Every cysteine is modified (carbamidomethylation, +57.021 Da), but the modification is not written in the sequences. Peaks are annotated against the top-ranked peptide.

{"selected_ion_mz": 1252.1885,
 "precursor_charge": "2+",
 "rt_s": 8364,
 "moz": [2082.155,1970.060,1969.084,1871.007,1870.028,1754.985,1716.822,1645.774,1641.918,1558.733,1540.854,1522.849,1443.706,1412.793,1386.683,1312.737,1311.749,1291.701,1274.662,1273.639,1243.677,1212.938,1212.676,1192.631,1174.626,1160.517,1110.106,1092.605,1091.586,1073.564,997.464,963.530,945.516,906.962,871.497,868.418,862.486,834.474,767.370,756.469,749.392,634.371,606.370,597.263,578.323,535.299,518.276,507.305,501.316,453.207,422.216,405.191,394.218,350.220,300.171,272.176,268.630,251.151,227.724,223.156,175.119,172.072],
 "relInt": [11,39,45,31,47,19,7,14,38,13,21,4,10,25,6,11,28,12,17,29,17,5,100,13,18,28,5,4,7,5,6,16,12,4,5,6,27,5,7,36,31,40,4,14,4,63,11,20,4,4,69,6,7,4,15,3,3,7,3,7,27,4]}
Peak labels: 172.072 is b_2, 175.119 is y_1, 223.156 is IH-CO internal, 251.151 is IH internal, 350.220 is HIV internal, 394.218 is a_4, 405.191 is b_4-NH3, 422.216 is b_4, 501.316 is y_4, 507.305 is a_5, 518.276 is b_5-NH3, 535.299 is b_5, 606.370 is a_6, 634.371 is b_6, 749.392 is b_7, 756.469 is y_7, 862.486 is b_8, 871.497 is y_8, 945.516 is b_9-H2O, 963.530 is b_9, 1073.564 is b_10-H2O, 1091.586 is b_10, 1110.106 is y_20++, 1174.626 is b_11-H2O, 1192.631 is b_11, 1212.676 is y_11, 1243.677 is parent-NH3++, 1274.662 is b_12-NH3, 1291.701 is b_12, 1311.749 is y_12, 1412.793 is y_13, 1522.849 is y_14-H2O, 1540.854 is y_14, 1641.918 is y_15, 1754.985 is y_16, 1870.028 is y_17, 1969.084 is y_18, 2082.155 is y_19
Best hit: NGIHIVDLTQTVPMLDAALQVVR
ID confidence: 0.99
Mods: none; Theoretical neutral mass: 2502.3628 Da; Precursor mass error: -0.2 ppm; Matched intensity: 75%; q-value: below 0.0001; Species: Paracoccus denitrificans

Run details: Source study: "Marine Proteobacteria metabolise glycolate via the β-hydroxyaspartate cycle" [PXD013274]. Sample organism: Paracoccus denitrificans PD1222. Conditions of this sample: strain: PD1222; material: cells; time: mid-exponential phase; extract: SDS lysate, tryptic peptides (SP3). For digestion, trypsin was used. Spectra from Q Exactive.